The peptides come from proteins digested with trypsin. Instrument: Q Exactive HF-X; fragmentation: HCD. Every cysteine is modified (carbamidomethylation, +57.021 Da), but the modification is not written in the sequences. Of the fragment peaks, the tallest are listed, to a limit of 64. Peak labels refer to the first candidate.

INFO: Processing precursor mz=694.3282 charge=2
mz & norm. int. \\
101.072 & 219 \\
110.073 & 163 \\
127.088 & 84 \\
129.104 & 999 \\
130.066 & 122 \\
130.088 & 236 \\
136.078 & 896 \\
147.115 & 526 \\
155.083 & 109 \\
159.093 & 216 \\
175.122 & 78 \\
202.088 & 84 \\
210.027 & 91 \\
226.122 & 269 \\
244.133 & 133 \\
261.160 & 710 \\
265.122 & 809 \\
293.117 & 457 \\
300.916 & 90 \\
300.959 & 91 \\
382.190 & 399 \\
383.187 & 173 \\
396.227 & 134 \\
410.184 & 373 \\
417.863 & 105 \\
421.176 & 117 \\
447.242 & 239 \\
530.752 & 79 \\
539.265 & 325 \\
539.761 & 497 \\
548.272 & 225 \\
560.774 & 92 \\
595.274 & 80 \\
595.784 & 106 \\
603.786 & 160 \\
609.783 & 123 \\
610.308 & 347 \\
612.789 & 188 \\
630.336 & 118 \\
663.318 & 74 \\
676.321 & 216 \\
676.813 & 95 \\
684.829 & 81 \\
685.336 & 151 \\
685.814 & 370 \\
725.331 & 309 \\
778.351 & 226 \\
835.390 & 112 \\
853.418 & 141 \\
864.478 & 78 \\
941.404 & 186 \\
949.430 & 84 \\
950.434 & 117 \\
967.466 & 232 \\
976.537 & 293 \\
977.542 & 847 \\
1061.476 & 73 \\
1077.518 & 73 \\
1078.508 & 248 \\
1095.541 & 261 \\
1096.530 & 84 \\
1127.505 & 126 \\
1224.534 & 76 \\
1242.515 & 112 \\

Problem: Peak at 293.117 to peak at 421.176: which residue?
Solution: Here the gap is 128.059, a match for glutamine (Q) with its residue mass of 128.059.

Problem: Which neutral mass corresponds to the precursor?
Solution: 1386.642 Da. Working: subtract the proton mass 1.00728 from the m/z, then multiply by 2.

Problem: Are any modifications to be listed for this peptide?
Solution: No.

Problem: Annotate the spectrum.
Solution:
mz,ion
101.072,immonium Q
129.104,y1-H2O
130.088,y1-NH3
136.078,immonium Y
147.115,y1
159.093,immonium W
244.133,y2-NH3
261.160,y2
265.122,a2
293.117,b2
421.176,b3
447.242,y3
539.265,y8-H2O++
539.761,y8-NH3++
548.272,y8++
603.786,y9-H2O++
610.308,y4
612.789,y9++
663.318,b5
685.814,precursor-NH3++
725.331,y5
778.351,b6
853.418,y6
941.404,b7
950.434,y7-NH3
967.466,y7
1077.518,y8-H2O
1078.508,y8-NH3
1095.541,y8
1127.505,b8
1224.534,b9-NH3

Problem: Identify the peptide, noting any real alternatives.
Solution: YEQNKDYWNK
Confidence: almost certain
Alternative assignments: none in contention

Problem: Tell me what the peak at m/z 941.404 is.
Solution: The annotation at m/z 941.404 is b7, which stands for the first 7 residues (YEQNKDY), charge 1+.

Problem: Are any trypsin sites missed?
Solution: 1; cleavage was missed after K5.